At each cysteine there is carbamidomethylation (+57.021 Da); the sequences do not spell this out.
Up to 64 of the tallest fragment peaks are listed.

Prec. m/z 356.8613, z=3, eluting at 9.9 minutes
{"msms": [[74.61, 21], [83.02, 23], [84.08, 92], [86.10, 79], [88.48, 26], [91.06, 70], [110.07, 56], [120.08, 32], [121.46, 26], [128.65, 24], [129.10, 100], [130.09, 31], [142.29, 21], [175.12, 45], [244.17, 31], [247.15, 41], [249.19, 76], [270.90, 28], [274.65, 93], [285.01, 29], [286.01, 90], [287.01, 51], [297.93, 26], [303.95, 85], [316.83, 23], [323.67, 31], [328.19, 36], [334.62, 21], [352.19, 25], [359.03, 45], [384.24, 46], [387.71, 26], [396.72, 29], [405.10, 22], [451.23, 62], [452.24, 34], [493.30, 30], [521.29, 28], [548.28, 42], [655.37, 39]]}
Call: VQRHPFER (99%)
Elemental formula: C47H73N17O12; Mass error: -0.4 ppm; Matched intensity: 25%; Protein's organism: Mus musculus; Observed mass: 1067.562 Da; Residues the ladder does not order: V1-R3, F6-E7
Fragment assignments:
y4(2+) 274.65
y3 451.23
imm H 110.07
b3 384.24
y1 175.12
y4 548.28
imm F 120.08
a4 493.30
b4 521.29

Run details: Taxon: Mus musculus. The peptides result from digestion with trypsin. Mass spectrometer Q Exactive HF, fragmentation HCD.